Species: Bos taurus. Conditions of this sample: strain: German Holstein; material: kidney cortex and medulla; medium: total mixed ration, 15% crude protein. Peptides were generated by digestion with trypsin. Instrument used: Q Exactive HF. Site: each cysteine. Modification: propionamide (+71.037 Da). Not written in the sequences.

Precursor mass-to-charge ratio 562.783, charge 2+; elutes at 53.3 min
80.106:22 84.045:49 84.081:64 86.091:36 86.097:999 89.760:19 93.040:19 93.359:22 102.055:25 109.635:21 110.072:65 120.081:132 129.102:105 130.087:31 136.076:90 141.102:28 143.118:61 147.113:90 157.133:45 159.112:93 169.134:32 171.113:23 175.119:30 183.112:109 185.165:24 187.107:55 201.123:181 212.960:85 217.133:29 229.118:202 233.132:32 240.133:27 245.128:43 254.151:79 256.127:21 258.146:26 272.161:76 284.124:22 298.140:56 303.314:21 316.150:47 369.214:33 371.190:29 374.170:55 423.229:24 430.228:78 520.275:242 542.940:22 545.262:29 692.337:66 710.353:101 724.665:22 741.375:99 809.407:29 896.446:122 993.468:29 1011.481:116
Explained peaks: 147.11 (y1 +K), 423.23 (y3 +FE), 520.28 (y4 +P), 710.35 (y5 +W[Trp->Kynurenin]), 809.41 (y6 +V), 896.45 (y7 +S), 1011.48 (y8 +D), 229.12 (b2 +ID), 316.15 (b3 +S), 129.10 (y1-H2O), 130.09 (y1-NH3), 258.15 (y2-H2O), 692.34 (y5-H2O), 993.47 (y8-H2O), 298.14 (b3-H2O), 201.12 (a2), 159.11 (int(SV-CO)), 187.11 (int(SV)), 217.13 (int(PF-CO)), 245.13 (int(PF)), 374.17 (int(PFE)), 84.05 (imm E-H2O), 84.08 (imm K-NH3), 86.10 (imm L/I), 102.06 (imm E), 120.08 (imm F)
Match: IDSVW[Trp->Kynurenin]PFEK - good
Mods: oxidation to kynurenine on W5 | Monoisotopic mass: 1123.5550 Da | Matched intensity: 70% | Bond coverage: 7 of 8 | Source protein: Synaptic vesicle membrane protein VAT-1 homolog (VAT1, F1MUP9) | Organism: Bos taurus | Precursor neutral mass: 1123.551 Da | Residues whose order the peaks leave open: F7-E8